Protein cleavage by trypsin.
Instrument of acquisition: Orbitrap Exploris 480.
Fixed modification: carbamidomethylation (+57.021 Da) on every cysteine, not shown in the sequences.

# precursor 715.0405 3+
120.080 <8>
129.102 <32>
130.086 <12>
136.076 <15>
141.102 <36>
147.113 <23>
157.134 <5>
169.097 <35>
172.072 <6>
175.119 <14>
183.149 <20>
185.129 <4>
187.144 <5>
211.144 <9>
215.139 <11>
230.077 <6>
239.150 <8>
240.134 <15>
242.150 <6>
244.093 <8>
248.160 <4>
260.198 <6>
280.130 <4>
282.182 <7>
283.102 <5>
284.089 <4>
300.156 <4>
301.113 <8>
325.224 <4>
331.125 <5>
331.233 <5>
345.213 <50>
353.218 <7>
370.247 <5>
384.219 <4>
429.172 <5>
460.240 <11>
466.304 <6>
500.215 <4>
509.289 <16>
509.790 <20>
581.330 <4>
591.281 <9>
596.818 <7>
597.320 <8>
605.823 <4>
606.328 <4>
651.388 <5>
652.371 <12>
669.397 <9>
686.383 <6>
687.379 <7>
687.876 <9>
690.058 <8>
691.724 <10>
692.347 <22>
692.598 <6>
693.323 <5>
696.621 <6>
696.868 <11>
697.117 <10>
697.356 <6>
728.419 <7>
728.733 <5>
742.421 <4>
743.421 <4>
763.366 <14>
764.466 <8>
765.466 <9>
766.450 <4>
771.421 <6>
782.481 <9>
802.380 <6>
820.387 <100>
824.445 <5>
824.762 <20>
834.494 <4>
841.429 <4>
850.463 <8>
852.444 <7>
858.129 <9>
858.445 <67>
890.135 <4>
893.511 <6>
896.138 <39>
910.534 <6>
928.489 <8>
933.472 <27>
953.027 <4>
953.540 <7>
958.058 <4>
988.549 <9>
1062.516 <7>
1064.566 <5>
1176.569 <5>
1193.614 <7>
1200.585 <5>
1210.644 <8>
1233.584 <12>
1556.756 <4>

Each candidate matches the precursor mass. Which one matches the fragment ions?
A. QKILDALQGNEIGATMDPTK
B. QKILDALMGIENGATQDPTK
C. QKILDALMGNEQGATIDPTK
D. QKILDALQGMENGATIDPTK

A = QKILDALQGNEIGATMDPTK. Series b and y, matched ions: 16 for A, 7 for B, 7 for C and 10 for D.

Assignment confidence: very strong, 99%
Assignments:
y1+	147.113
y2+	248.160
y3+	345.213
y4+	460.240
y5+	591.281
y7+	763.366
y8+	820.387
y9+	933.472
y10+	1062.516
y12+	1233.584
b3+	370.247
b6+	669.397
b7+	782.481
b8+	910.534
b11+	1210.644
b11++	605.823
y1-H2O+	129.102
y1-NH3+	130.086
y8-H2O+	802.380
b2-H2O+	239.150
b2-NH3+	240.134
b2-H2O++	120.080
b3-NH3+	353.218
b4-NH3+	466.304
b5-NH3+	581.330
b6-H2O+	651.388
b6-NH3+	652.371
b7-H2O+	764.466
b8-NH3+	893.511
b10-NH3+	1064.566
b11-NH3+	1193.614
b11-H2O++	596.818
IGA internal	242.150
GNE-H2O internal	283.102
LDA internal	300.156
GNE internal	301.113
QGNE internal	429.172
b11-H2O++ 13C	597.320
b11++ 13C	606.328